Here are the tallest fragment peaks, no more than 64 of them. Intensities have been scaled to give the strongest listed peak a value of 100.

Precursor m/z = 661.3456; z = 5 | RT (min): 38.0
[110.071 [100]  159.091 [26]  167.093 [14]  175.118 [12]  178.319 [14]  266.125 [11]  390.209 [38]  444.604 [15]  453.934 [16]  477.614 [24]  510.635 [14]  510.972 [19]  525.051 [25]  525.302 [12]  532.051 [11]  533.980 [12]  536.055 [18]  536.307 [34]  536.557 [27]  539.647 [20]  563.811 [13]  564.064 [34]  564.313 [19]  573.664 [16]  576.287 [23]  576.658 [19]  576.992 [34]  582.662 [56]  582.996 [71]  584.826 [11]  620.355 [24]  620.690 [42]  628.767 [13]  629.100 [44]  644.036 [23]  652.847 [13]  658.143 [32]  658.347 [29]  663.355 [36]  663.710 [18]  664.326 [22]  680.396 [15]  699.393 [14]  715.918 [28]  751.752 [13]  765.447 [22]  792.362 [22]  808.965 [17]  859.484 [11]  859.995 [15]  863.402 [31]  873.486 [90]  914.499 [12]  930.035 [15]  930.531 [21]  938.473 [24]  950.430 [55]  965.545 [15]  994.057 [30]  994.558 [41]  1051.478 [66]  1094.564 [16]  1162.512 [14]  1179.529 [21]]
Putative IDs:
1) [+229.1629]-K[+229.1629]NNRQPYAVSELAGHQTSAESWGTGR (high)
Modified residues: a TMT 6/10/11-plex tag on the N-terminus and a TMT 6/10/11-plex tag on K1; Chemical formula: C136[13C]8H226N42[15N]2O45; Calculated mass: 3301.6958 Da; Mass error: -1.3 ppm; Backbone bonds with an ion: 16 of 25; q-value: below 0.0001; Source protein: Large ribosomal subunit protein uL4 (RPL4, P36578); Residues: 46-71; Order not shown by the fragments: K1-Y7, E20-S21, G23-G25
Fragment ions:
| m/z | ion |
|---|---|
| 110.07 | imm. H |
| 873.49 | b11^2+ |
| 583.00 | b11^3+ M+1 |
| 1051.48 | y10 |
| 582.66 | b11^3+ |
| 950.43 | y9 |
| 620.69 | b12^3+ M+1 |
| 994.56 | b14^2+ M+1 |
| 390.21 | y4 |
| 863.40 | y8 |
| 994.06 | b14^2+ |
| 715.92 | b8^2+ |
| 159.09 | imm. W |
| 477.61 | b8^3+ |
| 620.36 | b12^3+ |
| 644.04 | b13^3+ |
| 576.29 | y5 |
| 765.45 | b9^2+ |
| 792.36 | y7 |
| 930.53 | b12^2+ M+1 |
| 1179.53 | y11 |
| 539.65 | b10^3+ |
| 510.97 | b9^3+ M+1 |
| 808.97 | b10^2+ |
| 453.93 | b7^3+ |
| 680.40 | b7^2+ |
| 930.04 | b12^2+ |
| 965.55 | b13^2+ |
| 510.64 | b9^3+ |
| 1162.51 | y11-NH3 |
| 175.12 | y1 |
| 266.13 | HQ internal |

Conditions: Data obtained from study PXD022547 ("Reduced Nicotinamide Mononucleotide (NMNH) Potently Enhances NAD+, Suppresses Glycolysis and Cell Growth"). Sample origin: Homo sapiens. Peptides were produced with trypsin as the protease. Instrument = Orbitrap Fusion Lumos; fragmentation = HCD.